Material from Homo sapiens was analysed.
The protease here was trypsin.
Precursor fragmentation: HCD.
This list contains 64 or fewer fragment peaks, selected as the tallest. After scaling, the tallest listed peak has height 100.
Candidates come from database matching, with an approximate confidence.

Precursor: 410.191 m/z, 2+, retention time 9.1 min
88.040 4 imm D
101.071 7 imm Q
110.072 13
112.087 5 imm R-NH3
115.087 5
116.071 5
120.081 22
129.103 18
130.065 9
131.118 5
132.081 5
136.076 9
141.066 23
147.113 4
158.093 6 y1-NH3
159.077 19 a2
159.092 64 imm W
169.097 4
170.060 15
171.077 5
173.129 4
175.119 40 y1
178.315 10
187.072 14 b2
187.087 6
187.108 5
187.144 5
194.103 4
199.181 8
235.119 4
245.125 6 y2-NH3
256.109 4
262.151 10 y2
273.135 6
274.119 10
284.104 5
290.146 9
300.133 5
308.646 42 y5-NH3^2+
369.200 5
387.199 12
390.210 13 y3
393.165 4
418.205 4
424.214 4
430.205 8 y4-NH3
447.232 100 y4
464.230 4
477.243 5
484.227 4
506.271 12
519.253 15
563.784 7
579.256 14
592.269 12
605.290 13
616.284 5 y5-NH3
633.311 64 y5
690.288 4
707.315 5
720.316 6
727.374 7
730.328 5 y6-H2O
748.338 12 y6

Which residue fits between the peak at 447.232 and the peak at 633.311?
The spacing of 186.079 matches tryptophan (W), whose residue mass is 186.079.

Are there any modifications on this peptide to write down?
No, nothing to report.

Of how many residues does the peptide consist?
7 residues.

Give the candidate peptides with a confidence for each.
ADWGQSR (0.99)

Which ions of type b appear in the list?
b2.